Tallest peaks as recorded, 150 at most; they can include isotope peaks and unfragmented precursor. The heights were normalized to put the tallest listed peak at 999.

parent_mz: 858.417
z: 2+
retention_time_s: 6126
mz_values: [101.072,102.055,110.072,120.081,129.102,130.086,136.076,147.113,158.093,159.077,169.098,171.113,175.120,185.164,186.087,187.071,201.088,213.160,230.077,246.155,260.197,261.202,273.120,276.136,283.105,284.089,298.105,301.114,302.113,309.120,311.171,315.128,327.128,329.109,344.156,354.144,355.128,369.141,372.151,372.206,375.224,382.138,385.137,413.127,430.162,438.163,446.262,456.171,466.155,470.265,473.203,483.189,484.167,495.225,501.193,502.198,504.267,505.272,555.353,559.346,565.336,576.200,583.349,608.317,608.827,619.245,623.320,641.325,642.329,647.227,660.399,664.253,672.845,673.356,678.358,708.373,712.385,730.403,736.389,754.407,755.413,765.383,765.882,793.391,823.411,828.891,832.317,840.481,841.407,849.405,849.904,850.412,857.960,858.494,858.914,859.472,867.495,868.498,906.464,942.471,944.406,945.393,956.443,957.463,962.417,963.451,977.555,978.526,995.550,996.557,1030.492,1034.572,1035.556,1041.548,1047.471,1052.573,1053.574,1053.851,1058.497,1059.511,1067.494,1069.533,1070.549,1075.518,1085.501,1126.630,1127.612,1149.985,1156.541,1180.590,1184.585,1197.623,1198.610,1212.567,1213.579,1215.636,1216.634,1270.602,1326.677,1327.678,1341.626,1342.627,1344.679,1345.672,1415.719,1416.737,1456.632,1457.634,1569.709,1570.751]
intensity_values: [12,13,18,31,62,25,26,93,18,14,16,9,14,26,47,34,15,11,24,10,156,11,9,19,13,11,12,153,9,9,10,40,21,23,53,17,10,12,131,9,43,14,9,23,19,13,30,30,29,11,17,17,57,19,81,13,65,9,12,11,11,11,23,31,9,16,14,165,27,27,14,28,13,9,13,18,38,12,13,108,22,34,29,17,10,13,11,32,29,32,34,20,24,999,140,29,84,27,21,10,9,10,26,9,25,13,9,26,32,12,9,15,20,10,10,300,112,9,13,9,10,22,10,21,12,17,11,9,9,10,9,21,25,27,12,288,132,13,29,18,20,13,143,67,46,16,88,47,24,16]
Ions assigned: 147.113 -> y1 +K, 260.197 -> y2 +L, 375.224 -> y3 +D, 504.267 -> y4 +E, 641.325 -> y5 +H, 754.407 -> y6 +L, 867.495 -> y7 +L, 995.550 -> y8 +Q, 1052.573 -> y9 +G, 1215.636 -> y10 +Y, 608.317 -> y10(2+), 1344.679 -> y11 +E, 672.845 -> y11(2+), 1415.719 -> y12 +A, 765.383 -> y13(2+) +N, 187.071 -> b2 +AD, 301.114 -> b3 +N, 372.151 -> b4 +A, 501.193 -> b5 +E, 664.253 -> b6 +Y, 962.417 -> b9 +GQL, 1212.567 -> b11 +LH, 1456.632 -> b13 +ED, 1569.709 -> b14 +L, 129.102 -> y1-18, 130.086 -> y1-17, 623.320 -> y5-18, 978.526 -> y8-17, 1034.572 -> y9-18, 1035.556 -> y9-17, 1197.623 -> y10-18, 1198.610 -> y10-17, 1326.677 -> y11-18, 283.105 -> b3-18, 284.089 -> b3-17, 354.144 -> b4-18, 355.128 -> b4-17, 483.189 -> b5-18, 484.167 -> b5-17, 647.227 -> b6-17, 832.317 -> b8-17, 944.406 -> b9-18, 945.393 -> b9-17, 159.077 -> a2, 273.120 -> a3, 344.156 -> a4, 849.405 -> prec-18(2+), 158.093 -> int NA-28, 186.087 -> int NA, 201.088 -> int AE, 230.077 -> int DN, 315.128 -> int NAE, 382.138 -> int HED, 101.072 -> imm. Q, 102.055 -> imm. E, 110.072 -> imm. H, 136.076 -> imm. Y, 261.202 -> y2 iso1, 502.198 -> b5 iso1, 505.272 -> y4 iso1, 642.329 -> y5 iso1, 755.413 -> y6 iso1, 765.882 -> y13(2+) iso1, 849.904 -> prec-18(2+) iso1, 850.412 -> prec-18(2+) iso2, 868.498 -> y7 iso1, 996.557 -> y8 iso1, 1053.574 -> y9 iso1, 1213.579 -> b11 iso1, 1216.634 -> y10 iso1, 1327.678 -> y11-18 iso1, 1345.672 -> y11 iso1, 1457.634 -> b13 iso1
Possible peptides:
1. ADNAEYGQLLHEDLK | 99%
Modifications: none | Elemental formula: C74H114N20O27 | Calculated mass: 1714.8162 Da | Explained intensity: 60% | Peptide ends: one end was not made by the enzyme

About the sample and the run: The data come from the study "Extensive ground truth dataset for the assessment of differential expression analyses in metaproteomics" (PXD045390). Digested with trypsin. The instrument in this experiment was Orbitrap Exploris 480; ions were fragmented by HCD.